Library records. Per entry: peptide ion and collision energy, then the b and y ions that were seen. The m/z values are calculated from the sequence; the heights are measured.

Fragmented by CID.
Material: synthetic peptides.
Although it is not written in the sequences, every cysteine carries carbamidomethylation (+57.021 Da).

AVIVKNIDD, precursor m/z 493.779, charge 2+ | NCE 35
171.113 220 b2
249.072 130 y2
284.197 190 b3
313.205 10 b6^2+
352.185 40 y6^2+
362.156 30 y3
369.747 20 b7^2+
383.265 150 b4
408.727 859 y7^2+
427.261 679 b8^2+
458.261 90 y8^2+
476.199 270 y4
511.360 40 b5
604.294 330 y5
625.403 110 b6
703.362 559 y6
738.487 210 b7
816.446 999 y7
853.514 170 b8

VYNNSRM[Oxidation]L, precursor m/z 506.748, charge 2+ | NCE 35
263.139 320 b2
279.137 90 y2
367.683 30 b6^2+
375.682 130 y6^2+
377.182 130 b3
435.238 100 y3
441.200 320 b7^2+
457.213 230 y7^2+
491.225 80 b4
522.270 150 y4
578.257 20 b5
636.313 250 y5
734.358 150 b6
750.356 999 y6
881.393 20 b7
913.420 50 y7

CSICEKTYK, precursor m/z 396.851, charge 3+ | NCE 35
147.113 73 y1
155.592 18 y2^2+
248.070 91 b2
270.163 54 y4^2+
310.176 36 y2
334.684 73 y5^2+
361.154 926 b3
411.224 127 y3
414.700 818 y6^2+
440.189 109 b7^2+
471.242 999 y7^2+
514.758 599 y8^2+
521.185 164 b4
521.720 91 b8^2+
539.319 36 y4
650.227 36 b5
668.361 36 y5
828.392 54 y6

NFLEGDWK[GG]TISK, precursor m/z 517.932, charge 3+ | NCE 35
234.145 160 y2
262.119 90 b2
345.711 10 y5^2+
347.229 20 y3
375.203 40 b3
438.751 60 y6^2+
448.277 60 y4
496.264 20 y7^2+
504.245 10 b4
524.775 20 y8^2+
589.296 140 y9^2+
645.838 999 y10^2+
659.825 10 b10^2+
676.294 20 b6
690.414 20 y5
703.341 10 b11^2+
719.372 50 y11^2+